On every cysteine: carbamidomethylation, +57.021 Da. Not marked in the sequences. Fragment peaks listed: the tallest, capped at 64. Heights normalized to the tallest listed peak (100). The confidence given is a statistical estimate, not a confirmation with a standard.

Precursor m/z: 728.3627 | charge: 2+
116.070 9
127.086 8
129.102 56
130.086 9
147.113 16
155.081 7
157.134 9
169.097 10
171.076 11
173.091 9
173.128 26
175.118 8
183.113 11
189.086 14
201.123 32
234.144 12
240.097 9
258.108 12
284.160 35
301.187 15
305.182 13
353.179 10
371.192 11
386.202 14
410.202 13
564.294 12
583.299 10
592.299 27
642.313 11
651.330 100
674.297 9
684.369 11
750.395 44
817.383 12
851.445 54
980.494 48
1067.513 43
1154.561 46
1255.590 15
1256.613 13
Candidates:
1) LSTSSETVSSTAASK: 0.99
Calculated mass: 1454.7100 Da
Precursor mass error: +0.6 ppm
Matched intensity: 75%
Bonds covered: 11 of 14
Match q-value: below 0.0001
Organism: Macaca mulatta
Residues whose order the peaks leave open: L1-S2, S10-A12
What each peak is: [(651.330, "y7"), (129.102, "y1-H2O"), (851.445, "y9"), (980.494, "y10"), (1154.561, "y12"), (750.395, "y8"), (1067.513, "y11"), (284.160, "b3-H2O"), (201.123, "b2"), (173.128, "a2"), (147.113, "y1"), (1255.590, "y13"), (189.086, "internal-ST"), (305.182, "y3"), (234.144, "y2"), (564.294, "y6"), (171.076, "internal-ST-H2O"), (183.113, "b2-H2O"), (371.192, "b4-H2O"), (173.091, "internal-TA"), (130.086, "y1-NH3"), (155.081, "internal-TA-H2O")]

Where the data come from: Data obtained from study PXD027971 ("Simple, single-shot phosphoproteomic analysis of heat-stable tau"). Species in the dataset: Macaca mulatta and Rattus norvegicus. Sample details: material: dorsolateral prefrontal cortex; time: 15.5 years of age; age group: young; extract: heat-stable fraction, total lysate (unenriched). Proteins were digested with trypsin. Measured on Q Exactive.